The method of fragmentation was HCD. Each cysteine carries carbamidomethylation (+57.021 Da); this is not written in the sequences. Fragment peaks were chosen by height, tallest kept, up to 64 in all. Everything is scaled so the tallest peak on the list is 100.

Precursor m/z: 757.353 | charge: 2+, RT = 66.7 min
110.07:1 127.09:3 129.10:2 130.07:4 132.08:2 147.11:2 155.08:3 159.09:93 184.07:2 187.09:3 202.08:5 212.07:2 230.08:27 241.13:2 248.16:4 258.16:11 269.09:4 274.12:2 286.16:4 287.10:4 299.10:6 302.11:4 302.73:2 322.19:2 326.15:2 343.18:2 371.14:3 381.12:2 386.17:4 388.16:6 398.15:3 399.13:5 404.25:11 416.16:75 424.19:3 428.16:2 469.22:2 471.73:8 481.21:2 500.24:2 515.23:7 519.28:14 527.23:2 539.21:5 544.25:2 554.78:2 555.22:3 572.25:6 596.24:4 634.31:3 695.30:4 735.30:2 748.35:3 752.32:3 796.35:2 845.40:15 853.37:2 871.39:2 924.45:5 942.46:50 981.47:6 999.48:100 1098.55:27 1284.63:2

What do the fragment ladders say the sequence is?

The 2+ precursor at m/z 757.353 corresponds to a neutral mass of 1512.691 Da.

Reading from the C-terminal end, the y series starts at water plus a proton (19.018):
y1 147.11: +128.09 = K
y2 248.16: +101.05 = T
y? 404.25: +156.09 = maybe R, or G + V; order not shown
y? 519.28: +115.03 = a mass that would fit D
y? 634.31: +115.03 = D
y? 748.35: +114.04 = N
y? 845.40: +97.05 = P
y? 942.46: +97.06 = P
y? 999.48: +57.02 = G
y? 1098.55: +99.07 = V
y? 1284.63: +186.08 = W
Last y ion to whole peptide (MH+): 229.07 = maybe D + N; order not shown

b fragments, read from the N-terminus, starting with one proton (1.007):
b2 230.08: +229.07 = maybe D + N; order not shown
b3 416.16: +186.08 = W
b4 515.23: +99.07 = V
b5 572.25: +57.02 = G

From these steps alone: {229.07}WVGPPND{115.03}{156.09}TK.

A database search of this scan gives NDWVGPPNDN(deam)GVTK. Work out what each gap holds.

ND accounts for the 229.07 gap (calc. 229.070).
N(deam) accounts for the 115.03 gap (calc. 115.027).
GV accounts for the 156.09 gap (calc. 156.090).
Peptide mass: 1512.684 Da (calculated).

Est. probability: 99%
Fragment annotation: 147.11 y1; 248.16 y2; 404.25 y4; 519.28 y5; 634.31 y6; 748.35 y7; 845.40 y8; 942.46 y9; 471.73 y9++; 999.48 y10; 500.24 y10++; 1098.55 y11; 1284.63 y12; 230.08 b2; 416.16 b3; 515.23 b4; 572.25 b5; 129.10 y1-H2O; 924.45 y9-H2O; 981.47 y10-H2O; 212.07 b2-H2O; 398.15 b3-H2O; 399.13 b3-NH3; 555.22 b5-NH3; 202.08 a2; 388.16 a3; 544.25 a5; 127.09 internal GP-CO; 155.08 internal GP; 258.16 internal WV-CO; 274.12 internal DW-CO; 286.16 internal WV; 302.11 internal DW; 343.18 internal WVG; 424.19 internal PPND; 539.21 internal PPNDN(deam); 596.24 internal PPNDN(deam)G; 159.09 Imm-W